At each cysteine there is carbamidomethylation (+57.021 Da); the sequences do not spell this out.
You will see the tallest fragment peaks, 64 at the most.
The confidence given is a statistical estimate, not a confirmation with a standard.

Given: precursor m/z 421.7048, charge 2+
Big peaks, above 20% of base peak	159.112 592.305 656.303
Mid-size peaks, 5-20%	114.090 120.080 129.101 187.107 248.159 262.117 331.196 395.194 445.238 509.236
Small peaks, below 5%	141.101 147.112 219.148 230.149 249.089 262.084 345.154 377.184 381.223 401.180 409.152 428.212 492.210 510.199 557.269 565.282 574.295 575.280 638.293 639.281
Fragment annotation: 120.080 [immonium F], 129.101 [y1-18], 147.112 [y1], 159.112 [a2], 187.107 [b2], 230.149 [y2-18], 248.159 [y2], 249.089 [int(M(+15.99)T)], 262.084 [int(NM(+15.99))], 262.117 [int(FN)], 331.196 [y3-64], 377.184 [y3-18], 395.194 [y3], 409.152 [int(FNM(+15.99))], 445.238 [y4-64], 492.210 [y4-17], 509.236 [y4], 510.199 [int(FNM(+15.99)T)], 592.305 [y5-64], 638.293 [y5-18], 639.281 [y5-17], 656.303 [y5]
Best match: SVFNM(+15.99)TK
Confidence: 0.99
Monoisotopic mass: 841.4004 Da
Bond coverage: 5 of 6
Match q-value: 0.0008
Order taken from the database: S1-V2

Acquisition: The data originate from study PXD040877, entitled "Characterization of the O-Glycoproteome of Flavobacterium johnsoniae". Species: Flavobacterium johnsoniae UW101. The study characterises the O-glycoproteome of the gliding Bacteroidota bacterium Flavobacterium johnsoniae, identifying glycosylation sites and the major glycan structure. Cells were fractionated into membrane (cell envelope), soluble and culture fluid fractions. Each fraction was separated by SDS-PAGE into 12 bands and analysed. The sample: strain: UW101; material: soluble fraction; extract: SDS-PAGE gel bands, trypsin digest. Digested with trypsin. Acquisition was done on Orbitrap Fusion Lumos.